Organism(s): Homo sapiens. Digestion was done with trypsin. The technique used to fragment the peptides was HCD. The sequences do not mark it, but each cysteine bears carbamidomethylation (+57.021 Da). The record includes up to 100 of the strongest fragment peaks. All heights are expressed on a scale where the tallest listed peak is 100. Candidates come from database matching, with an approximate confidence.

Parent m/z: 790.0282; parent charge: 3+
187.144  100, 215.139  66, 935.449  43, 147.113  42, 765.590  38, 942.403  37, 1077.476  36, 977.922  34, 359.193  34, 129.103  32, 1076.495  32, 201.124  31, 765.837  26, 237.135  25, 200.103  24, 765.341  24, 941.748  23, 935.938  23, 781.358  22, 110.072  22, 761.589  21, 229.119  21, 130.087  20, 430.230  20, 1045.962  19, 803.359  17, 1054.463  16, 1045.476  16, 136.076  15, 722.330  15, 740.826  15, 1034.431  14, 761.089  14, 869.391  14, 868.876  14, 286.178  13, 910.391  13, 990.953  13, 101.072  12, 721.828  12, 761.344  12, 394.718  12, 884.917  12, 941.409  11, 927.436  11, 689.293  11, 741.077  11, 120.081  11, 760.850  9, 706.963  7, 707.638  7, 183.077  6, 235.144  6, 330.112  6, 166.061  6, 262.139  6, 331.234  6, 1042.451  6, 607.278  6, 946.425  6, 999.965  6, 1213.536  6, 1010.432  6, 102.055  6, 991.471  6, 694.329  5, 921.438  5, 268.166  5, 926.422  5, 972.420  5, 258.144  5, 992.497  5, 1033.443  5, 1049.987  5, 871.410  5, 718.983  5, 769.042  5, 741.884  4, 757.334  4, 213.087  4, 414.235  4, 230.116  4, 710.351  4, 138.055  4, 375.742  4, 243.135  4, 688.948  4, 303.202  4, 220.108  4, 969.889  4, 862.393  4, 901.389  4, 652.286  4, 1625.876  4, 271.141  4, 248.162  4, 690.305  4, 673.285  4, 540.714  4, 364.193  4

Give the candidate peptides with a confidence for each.
1. TLAQAM[+15.9949]MYTQHPEQYEAPDK - good
2. TLAQAMM[+15.9949]YTQHPEQYEAPDK - speculative
Localization is not certain.

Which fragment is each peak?
mz,ion
187.144,a2
215.139,b2
147.113,y1
942.403,y15++
1077.476,y18++
977.922,y16++
359.193,y3
129.103,y1-H2O
1076.495,y9
200.103,int(AQ)
110.072,imm H
130.087,y1-NH3
430.230,y4
803.359,y13++
1045.476,y18-CH4SO++
136.076,imm Y
722.330,y6
868.876,y14++
286.178,b3
101.072,imm Q
721.828,y12++
262.139,y2
607.278,y10++
1213.536,y10
1010.432,b9-NH3
102.055,imm E
268.166,b3-H2O
926.422,b8
1033.443,y17-NH3++
213.087,int(PD)
414.235,b4
271.141,int(AQA)

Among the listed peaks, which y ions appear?
y1, y2, y3, y4, y6, y9, y10, y12, y13, y14, y15, y16 and y18.

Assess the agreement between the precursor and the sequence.
m/z (calc) = 790.0243; error = +4.9 ppm.